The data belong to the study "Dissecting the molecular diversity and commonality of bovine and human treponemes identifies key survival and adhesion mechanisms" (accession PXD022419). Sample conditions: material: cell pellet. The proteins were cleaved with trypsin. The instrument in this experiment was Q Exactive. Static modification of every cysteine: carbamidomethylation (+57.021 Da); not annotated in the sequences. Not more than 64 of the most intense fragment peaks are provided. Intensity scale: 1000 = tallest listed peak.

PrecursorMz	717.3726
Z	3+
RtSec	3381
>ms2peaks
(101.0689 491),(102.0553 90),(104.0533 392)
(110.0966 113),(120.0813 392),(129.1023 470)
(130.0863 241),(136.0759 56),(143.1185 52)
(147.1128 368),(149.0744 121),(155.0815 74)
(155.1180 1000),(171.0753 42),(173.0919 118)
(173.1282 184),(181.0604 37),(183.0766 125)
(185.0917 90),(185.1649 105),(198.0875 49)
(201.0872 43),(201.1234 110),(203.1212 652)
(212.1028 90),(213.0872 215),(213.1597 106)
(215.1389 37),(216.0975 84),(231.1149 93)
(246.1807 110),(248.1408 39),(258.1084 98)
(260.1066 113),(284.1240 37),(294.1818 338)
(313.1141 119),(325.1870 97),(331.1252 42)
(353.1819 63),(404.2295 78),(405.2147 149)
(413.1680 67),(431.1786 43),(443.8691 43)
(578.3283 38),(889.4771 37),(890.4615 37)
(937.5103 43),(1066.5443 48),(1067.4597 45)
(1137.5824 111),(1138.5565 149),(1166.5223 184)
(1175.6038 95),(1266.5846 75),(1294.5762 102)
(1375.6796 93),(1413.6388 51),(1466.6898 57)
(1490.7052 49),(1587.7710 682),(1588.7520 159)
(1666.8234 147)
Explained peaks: 147.1128 is y1 | 246.1807 is y2 | 405.2147 is y6^2+ | 937.5103 is y7 | 1066.5443 is y8 | 1137.5824 is y9 | 1666.8234 is y14 | 890.4615 is y15^2+ | 201.0872 is b2 | 258.1084 is b3 | 129.1023 is y1-18 | 130.0863 is y1-17 | 183.0766 is b2-18 | 353.1819 is b4-18 | 102.0553 is a1 | 173.0919 is a2 | 136.0759 is imm(Y)
Putative peptide: EAGLLSIDDVAEKYREDVK (almost certain, 99%)
PTMs: none | Formula: C93H152N24O34 | Backbone bonds with an ion: 10 of 18 | Precursor neutral mass: 2149.096 Da
Likely also present: VMQSDPDAEYRFMGVQFK, charge 3, m/z 716.67; its peaks: 231.1149 is b2 | 294.1818 is y2 | 578.3283 is y5 | 1175.6038 is y9 | 1375.6796 is y11 | 1490.7052 is y12 | 1587.7710 is y13